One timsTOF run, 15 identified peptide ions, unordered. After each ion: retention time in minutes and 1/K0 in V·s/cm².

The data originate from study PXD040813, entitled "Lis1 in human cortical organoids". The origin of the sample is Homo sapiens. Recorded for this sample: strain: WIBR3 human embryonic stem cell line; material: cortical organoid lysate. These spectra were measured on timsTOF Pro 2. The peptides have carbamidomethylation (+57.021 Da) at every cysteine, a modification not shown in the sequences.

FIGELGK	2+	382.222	27.6	0.719
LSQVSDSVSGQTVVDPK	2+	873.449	35.3	1.062
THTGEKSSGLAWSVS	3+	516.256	40.4	0.740
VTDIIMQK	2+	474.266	26.6	0.789
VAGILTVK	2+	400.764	30.8	0.714
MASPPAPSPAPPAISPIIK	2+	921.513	57.9	1.105
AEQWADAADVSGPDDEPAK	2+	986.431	40.5	1.102
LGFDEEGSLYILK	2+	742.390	67.5	0.951
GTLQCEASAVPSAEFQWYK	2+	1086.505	61.3	1.170
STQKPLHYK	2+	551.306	2.4	0.829
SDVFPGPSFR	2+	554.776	46.0	0.821
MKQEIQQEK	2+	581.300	3.8	0.865
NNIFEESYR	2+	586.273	35.3	0.856
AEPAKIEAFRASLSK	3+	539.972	32.6	0.824
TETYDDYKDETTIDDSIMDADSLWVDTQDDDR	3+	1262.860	79.1	1.056